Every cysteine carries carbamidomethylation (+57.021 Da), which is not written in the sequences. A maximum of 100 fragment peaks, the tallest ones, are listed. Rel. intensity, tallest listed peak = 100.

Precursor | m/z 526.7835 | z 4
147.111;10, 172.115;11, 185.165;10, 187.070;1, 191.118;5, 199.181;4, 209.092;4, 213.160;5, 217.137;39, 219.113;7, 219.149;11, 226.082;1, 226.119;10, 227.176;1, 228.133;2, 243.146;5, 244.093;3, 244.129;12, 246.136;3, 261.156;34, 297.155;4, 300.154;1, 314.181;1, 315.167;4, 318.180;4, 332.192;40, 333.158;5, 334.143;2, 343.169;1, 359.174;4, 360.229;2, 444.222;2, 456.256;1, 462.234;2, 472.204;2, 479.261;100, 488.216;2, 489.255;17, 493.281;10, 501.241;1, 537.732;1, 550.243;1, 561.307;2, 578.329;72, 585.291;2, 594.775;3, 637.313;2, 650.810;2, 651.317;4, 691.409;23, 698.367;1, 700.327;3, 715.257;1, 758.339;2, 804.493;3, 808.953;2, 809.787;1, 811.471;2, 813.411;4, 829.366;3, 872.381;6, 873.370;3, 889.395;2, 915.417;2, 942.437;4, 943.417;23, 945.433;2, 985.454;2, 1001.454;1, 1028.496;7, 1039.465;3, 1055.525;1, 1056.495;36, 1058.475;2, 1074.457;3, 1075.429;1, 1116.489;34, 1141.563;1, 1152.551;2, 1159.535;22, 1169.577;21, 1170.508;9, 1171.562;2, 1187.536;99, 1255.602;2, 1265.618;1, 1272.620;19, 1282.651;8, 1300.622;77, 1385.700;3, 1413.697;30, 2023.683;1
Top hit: MLNEDELRDALLLVFANK (99%)
Share of listed intensity explained: 75% | Bond coverage: 12 of 17 | Protein: ADP-ribosylation factor (SMACR_01609, A0A8S9A3R3) | Order not shown by the fragments: M1-N3, D5-R8
Ions assigned:
- 147.11: y1
- 261.16: y2
- 332.19: y3
- 479.26: y4
- 578.33: y5
- 691.41: y6
- 804.49: y7
- 808.95: y14^2
- 359.17: b3
- 488.22: b4
- 1001.45: b8
- 501.24: b8^2
- 1116.49: b9
- 1187.54: b10
- 1300.62: b11
- 650.81: b11^2
- 1413.70: b12
- 243.15: y2-H2O
- 244.13: y2-NH3
- 314.18: y3-H2O
- 315.17: y3-NH3
- 462.23: y4-NH3
- 561.31: y5-NH3
- 715.26: b6-NH3
- 550.24: b9-NH3^2
- 1170.51: b10-NH3
- 217.14: a2
- 1159.54: a10
- 1272.62: a11
- 1385.70: a12
- 185.17: internal LV-CO
- 187.07: internal DA
- 191.12: internal FA-CO
- 199.18: internal LL-CO
- 213.16: internal LV
- 219.11: internal FA
- 226.08: internal NE-H2O
- 227.18: internal LL
- 228.13: internal LN
- 244.09: internal NE
- 300.15: internal DAL
- 318.18: internal VFA
- 333.16: internal FAN
- 360.23: internal LVF
- 456.26: internal LRDA
- 472.20: internal LNED

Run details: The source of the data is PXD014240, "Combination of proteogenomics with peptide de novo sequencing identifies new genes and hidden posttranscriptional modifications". This one is from Sordaria macrospora. Sample conditions: strain: R19027 (wild type); genotype: wild type; genome: PRJNA391581; material: mycelium; time: 7 days; medium: BMM liquid medium; method: trypsin digestion, pH 8. Peptides were produced with trypsin as the protease.